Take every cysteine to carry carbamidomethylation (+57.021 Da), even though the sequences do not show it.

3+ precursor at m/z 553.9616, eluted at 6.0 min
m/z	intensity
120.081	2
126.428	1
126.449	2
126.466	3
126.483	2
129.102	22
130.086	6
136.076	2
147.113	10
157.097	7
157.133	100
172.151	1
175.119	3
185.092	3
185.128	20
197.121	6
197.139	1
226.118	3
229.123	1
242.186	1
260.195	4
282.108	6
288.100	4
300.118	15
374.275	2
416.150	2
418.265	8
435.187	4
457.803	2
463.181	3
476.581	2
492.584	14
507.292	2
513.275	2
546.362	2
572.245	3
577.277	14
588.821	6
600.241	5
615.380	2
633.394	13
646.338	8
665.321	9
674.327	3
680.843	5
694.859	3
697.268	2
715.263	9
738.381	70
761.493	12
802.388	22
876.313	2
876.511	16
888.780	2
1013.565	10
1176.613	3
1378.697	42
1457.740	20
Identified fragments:
ion	m/z
y1-H2O	129.102
y1-NH3	130.086
Imm-Y	136.076
y1	147.113
int(PS-CO)	157.097
a2	157.133
int(PS)	185.092
b2	185.128
y2-H2O	242.186
y2	260.195
int(PSD-H2O)	282.108
int(PSD)	300.118
y4	418.265
int(PSDY)	463.181
y9²⁺	507.292
y5	546.362
y10²⁺	588.821
int(PSDYH)	600.241
y6-H2O	615.380
y6	633.394
y11²⁺	646.338
y12-H2O²⁺	680.843
y13²⁺	738.381
y7	761.493
y8	876.511
y9	1013.565
y12	1378.697
y13-H2O	1457.740
Matches: {"AIPSDYHDKSKGTLK": "very high"}
Calculated monoisotopic mass: 1658.8628 Da
Mass error: +0.1 ppm
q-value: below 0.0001
Protein match: Cyclin-dependent kinases regulatory subunit (SMACR_04976, A0A8S8ZFT5)
Residues the ladder does not order: A1-I2, G12-T13

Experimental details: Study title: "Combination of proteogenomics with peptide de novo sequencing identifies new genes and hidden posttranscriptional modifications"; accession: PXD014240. In terms of species, the sample is from Sordaria macrospora. The sample: strain: R19027 (wild type); genotype: wild type; genome: PRJNA391581; material: mycelium; time: 7 days; medium: BMM liquid medium; method: trypsin digestion, pH 8. enzyme=trypsin.